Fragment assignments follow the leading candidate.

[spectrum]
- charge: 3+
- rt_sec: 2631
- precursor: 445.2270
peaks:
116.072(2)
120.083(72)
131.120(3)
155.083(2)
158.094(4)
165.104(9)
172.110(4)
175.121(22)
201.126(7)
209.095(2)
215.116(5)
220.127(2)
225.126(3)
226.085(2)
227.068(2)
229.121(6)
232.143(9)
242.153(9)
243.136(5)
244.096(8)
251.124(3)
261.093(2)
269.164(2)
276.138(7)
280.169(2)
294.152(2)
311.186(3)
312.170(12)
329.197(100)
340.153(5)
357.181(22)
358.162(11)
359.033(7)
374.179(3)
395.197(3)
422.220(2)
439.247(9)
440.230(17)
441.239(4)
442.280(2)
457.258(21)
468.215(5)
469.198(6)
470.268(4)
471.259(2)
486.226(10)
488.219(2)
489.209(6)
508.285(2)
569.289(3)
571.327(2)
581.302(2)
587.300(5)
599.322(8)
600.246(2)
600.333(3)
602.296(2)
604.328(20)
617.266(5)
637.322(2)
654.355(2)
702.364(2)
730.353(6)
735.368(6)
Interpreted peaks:
  329.197 y3
  120.083 Imm-F
  357.181 b3
  175.121 y1
  457.258 y4
  604.328 y5
  440.230 y4-NH3
  312.170 y3-NH3
  358.162 internal DLE
  486.226 internal QDLE
  242.153 b2
  232.143 y2
  439.247 y4-H2O
  165.104 y3++
  244.096 internal QD
  276.138 internal FQ
  201.126 internal DL-CO
  730.353 b6
  229.121 internal DL
  735.368 y6
  489.209 internal DLEM
  215.116 y2-NH3
  243.136 internal LE
  587.300 y5-NH3
  340.153 b3-NH3
  158.094 y1-NH3
  470.268 b4
  225.126 b2-NH3
  311.186 y3-H2O
  374.179 internal LEM
  261.093 internal EM
  155.083 internal PG
  294.152 y5-NH3++
  581.302 b5-H2O
Sequence: IQDLEMFQPGR (almost certain, 99%)
Modified residues: none; Formula: C58H92N16O18S; Calculated monoisotopic mass: 1332.6496 Da; Precursor error: +7.1 ppm; Protein: Interleukin-17 receptor A (IL17RA, Q96F46); Protein positions: 536-546; Precursor neutral mass: 1332.659 Da

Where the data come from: The sample comes from Homo sapiens. Proteins were subjected to digestion with trypsin. Fragmentation used: HCD.